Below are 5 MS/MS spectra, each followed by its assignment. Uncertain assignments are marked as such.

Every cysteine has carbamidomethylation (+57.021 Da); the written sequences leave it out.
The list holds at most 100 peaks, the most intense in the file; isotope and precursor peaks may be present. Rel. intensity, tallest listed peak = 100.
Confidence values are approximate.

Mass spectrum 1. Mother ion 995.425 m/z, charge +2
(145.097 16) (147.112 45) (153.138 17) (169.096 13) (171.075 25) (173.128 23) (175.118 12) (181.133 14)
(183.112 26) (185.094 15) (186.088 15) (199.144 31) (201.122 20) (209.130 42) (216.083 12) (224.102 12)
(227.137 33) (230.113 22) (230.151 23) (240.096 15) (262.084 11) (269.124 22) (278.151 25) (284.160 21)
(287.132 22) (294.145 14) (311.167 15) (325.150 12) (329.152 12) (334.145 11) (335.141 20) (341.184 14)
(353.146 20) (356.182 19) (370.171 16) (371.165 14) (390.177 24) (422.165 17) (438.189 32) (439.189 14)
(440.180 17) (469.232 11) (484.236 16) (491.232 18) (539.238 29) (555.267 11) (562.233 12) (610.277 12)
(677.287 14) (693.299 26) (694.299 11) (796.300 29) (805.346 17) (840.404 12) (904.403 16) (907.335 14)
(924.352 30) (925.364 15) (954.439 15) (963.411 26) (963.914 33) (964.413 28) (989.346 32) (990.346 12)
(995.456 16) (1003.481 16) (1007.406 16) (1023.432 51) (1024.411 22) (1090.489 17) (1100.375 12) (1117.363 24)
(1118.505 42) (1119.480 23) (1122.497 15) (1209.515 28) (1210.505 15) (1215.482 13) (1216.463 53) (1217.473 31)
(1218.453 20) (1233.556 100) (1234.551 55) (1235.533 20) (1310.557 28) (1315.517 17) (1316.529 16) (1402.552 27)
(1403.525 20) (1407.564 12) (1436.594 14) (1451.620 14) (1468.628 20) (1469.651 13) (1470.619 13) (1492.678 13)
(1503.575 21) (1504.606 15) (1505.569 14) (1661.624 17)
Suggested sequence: (ac)-LAEQAERYDDM(ox)ATCMK
Posterior probability: 90%
Modifications: acetylation on the N-terminus and oxidation on M11
Bonds covered: 13 of 15
Protein: 14-3-3 protein theta (Ywhaq, P68254)
Organism: Mus musculus
Fragment ions: [(147.112, "y1"), (278.151, "y2"), (438.189, "y3"), (539.238, "y4"), (610.277, "y5"), (227.137, "b2"), (356.182, "b3"), (484.236, "b4"), (555.267, "b5"), (840.404, "b7"), (1003.481, "b8"), (1118.505, "b9"), (1233.556, "b10"), (1451.620, "b12"), (693.299, "y6-CH4SO"), (209.130, "b2-H2O"), (199.144, "a2"), (439.189, "y3+i"), (694.299, "y6-CH4SO+i"), (1234.551, "b10+i")]

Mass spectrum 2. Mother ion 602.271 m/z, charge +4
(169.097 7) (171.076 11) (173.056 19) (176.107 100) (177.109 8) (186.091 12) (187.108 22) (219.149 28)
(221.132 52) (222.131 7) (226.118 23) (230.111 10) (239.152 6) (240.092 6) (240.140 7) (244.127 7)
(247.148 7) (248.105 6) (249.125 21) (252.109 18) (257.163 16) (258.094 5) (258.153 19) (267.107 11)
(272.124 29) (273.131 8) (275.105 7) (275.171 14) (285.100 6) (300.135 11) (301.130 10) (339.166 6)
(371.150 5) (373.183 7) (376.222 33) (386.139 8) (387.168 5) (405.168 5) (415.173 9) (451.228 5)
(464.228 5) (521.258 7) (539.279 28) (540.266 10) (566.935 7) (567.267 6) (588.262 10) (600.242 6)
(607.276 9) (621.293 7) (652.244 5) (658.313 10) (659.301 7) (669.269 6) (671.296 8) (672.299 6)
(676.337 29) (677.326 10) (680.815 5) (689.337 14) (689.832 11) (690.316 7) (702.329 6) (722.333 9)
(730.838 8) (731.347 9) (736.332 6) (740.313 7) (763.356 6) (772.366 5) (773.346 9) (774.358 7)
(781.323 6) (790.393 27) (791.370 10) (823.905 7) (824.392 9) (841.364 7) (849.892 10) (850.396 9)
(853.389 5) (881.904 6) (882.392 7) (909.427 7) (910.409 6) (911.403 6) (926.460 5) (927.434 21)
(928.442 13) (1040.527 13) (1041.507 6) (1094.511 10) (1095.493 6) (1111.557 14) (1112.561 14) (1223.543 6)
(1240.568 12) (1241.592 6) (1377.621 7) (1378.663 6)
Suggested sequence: unidentified

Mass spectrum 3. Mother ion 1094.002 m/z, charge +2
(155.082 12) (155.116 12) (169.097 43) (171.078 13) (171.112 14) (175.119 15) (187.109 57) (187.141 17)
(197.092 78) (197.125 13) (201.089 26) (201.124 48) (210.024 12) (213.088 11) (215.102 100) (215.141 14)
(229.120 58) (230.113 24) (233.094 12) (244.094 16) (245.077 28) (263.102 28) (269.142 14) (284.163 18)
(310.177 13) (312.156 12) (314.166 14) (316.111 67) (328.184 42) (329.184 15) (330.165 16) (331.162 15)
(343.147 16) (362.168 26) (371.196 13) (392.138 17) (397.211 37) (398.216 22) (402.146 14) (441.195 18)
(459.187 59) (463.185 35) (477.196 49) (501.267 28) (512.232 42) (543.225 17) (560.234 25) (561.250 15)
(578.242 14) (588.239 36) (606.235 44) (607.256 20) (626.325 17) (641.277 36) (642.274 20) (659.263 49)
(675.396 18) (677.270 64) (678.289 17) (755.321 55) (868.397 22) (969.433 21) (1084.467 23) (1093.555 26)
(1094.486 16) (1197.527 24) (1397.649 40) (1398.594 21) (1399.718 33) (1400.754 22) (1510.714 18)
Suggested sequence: (ac)-TAFDEAIAELDTLNEDSYK
Posterior probability: 90%
Modifications: acetylation on the N-terminus
Bonds covered: 14 of 18
Protein: 14-3-3 protein theta (Ywhaq, P68254)
Organism: Mus musculus
Fragment ions: [(310.177, "y2"), (397.211, "y3"), (512.232, "y4"), (641.277, "y5"), (755.321, "y6"), (868.397, "y7"), (969.433, "y8"), (1084.467, "y9"), (1397.649, "y12"), (1510.714, "y13"), (215.102, "b2"), (362.168, "b3"), (477.196, "b4"), (606.235, "b5"), (677.270, "b6"), (197.092, "b2-H2O"), (459.187, "b4-H2O"), (588.239, "b5-H2O"), (659.263, "b6-H2O"), (187.109, "a2"), (578.242, "a5"), (245.077, "DE internal"), (263.102, "FD internal"), (312.156, "LDT-H2O internal"), (316.111, "DEA internal"), (330.165, "LDT internal"), (398.216, "y3+i")]

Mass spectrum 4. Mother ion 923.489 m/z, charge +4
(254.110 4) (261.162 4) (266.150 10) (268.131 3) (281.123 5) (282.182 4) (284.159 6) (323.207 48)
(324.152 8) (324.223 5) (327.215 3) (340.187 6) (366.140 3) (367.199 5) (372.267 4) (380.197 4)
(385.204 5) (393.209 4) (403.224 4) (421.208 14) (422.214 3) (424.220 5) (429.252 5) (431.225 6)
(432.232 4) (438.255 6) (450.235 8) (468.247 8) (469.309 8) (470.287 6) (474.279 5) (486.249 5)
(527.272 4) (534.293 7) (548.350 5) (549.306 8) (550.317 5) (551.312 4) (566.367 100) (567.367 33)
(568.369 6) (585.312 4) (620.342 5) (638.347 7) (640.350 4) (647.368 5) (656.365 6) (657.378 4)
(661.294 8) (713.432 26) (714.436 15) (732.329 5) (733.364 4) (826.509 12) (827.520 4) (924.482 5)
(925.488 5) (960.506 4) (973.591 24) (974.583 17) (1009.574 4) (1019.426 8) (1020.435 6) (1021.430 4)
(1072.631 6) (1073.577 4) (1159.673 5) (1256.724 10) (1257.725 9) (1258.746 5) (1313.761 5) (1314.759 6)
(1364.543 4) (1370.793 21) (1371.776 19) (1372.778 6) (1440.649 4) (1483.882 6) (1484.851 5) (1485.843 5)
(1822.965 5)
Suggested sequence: (ac)-VDKTVAPSTCSKPTCPPPELLGGPSVFIFPPKPK
Posterior probability: 35%
Fragment ions: [(372.267, "y3"), (469.309, "y4"), (566.367, "y5"), (713.432, "y6"), (826.509, "y7"), (973.591, "y8"), (1072.631, "y9"), (1159.673, "y10"), (1256.724, "y11"), (1313.761, "y12"), (657.378, "y12^2"), (1370.793, "y13"), (1483.882, "y14"), (385.204, "b3"), (486.249, "b4"), (585.312, "b5"), (656.365, "b6"), (367.199, "b3-H2O"), (468.247, "b4-H2O"), (284.159, "b5-H2O^2"), (638.347, "b6-H2O"), (323.207, "PPK internal"), (324.152, "PPE internal"), (340.187, "PEL internal"), (421.208, "PPPE internal"), (431.225, "PSVF internal"), (534.293, "PPPEL internal"), (661.294, "PSTCSK internal"), (422.214, "PPPE internal+i"), (567.367, "y5+i"), (568.369, "y5+2i"), (714.436, "y6+i"), (1257.725, "y11+i"), (1314.759, "y12+i")]

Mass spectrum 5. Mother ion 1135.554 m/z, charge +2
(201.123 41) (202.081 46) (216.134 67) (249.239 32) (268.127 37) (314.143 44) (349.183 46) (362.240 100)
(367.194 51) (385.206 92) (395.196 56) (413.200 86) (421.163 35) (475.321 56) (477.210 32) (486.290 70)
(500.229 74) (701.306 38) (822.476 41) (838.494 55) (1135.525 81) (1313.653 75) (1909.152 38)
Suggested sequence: QTTVSNSQQ(-nh3)AYQEAFEISKK
Posterior probability: 15%
Other contenders: QTTVSNSQ(-nh3)QAYQEAFEISKK 15%
These differ only in where the modification sits.
Fragment ions (first sequence): [(362.240, "y3"), (475.321, "y4"), (822.476, "y7"), (1313.653, "y11"), (413.200, "b4-NH3"), (500.229, "b5-NH3"), (701.306, "b7-NH3")]

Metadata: Taxonomy: Mus musculus. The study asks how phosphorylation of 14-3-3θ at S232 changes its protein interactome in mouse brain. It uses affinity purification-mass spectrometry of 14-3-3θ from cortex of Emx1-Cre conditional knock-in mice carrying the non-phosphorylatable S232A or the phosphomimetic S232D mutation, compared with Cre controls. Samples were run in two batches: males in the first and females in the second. Enzyme used for proteolysis: trypsin. MS/MS on LTQ Orbitrap Velos, fragmentation by HCD.